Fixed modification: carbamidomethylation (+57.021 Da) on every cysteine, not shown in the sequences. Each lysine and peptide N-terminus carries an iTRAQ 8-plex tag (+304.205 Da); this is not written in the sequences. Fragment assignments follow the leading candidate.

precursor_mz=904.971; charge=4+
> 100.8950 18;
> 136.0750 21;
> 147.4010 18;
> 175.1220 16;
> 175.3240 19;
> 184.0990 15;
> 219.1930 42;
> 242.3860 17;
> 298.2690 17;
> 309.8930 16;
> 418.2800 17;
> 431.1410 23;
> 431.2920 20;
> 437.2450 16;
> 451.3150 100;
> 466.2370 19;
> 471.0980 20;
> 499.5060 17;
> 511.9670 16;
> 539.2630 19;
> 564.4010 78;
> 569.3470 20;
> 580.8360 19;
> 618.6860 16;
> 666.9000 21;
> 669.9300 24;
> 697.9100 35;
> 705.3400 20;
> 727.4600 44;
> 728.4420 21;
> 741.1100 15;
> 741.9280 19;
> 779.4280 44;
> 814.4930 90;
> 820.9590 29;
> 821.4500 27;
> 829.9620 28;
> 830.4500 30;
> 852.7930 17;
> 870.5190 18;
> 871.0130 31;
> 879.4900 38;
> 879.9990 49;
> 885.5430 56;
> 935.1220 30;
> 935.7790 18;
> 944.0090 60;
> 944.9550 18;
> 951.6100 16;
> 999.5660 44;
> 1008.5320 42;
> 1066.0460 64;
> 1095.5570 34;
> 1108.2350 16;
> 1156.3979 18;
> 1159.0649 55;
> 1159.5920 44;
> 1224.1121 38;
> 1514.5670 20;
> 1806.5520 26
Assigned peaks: [(451.3150, "y1+ +K"), (564.4010, "y2+ +I"), (727.4600, "y3+ +Y"), (814.4930, "y4+ +S"), (885.5430, "y5+ +A"), (999.5660, "y6+ +N"), (951.6100, "b3+ +KVD"), (569.3470, "b5++ +GE"), (697.9100, "b8++ +SLG"), (779.4280, "b9++ +Y"), (829.9620, "b10++ +T"), (879.4900, "b11++ +V"), (944.0090, "b12++ +E"), (1008.5320, "b13++ +E"), (1066.0460, "b14++ +D"), (1159.0649, "b16++ +GE"), (820.9590, "b10-H2O++"), (821.4500, "b10-NH3++"), (431.1410, "EEDG internal"), (136.0750, "Imm-Y"), (879.9990, "b11++ 13C")]
Ranking:
#1 KVDGESLGYTVEEDGEEATNASYIK (confidence 99%)
Elemental formula: C136[13C]21H250N37[15N]3O56 | Calculated monoisotopic mass: 3615.8560 Da | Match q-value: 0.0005 | Taxon: Phaeodactylum tricornutum | Neutral mass: 3615.855 Da

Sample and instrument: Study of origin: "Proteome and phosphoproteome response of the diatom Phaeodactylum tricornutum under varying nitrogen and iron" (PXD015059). Sample origin: Phaeodactylum tricornutum. Sample conditions: material: cells. Cleavage enzyme: trypsin. The instrument used was LTQ Orbitrap Velos.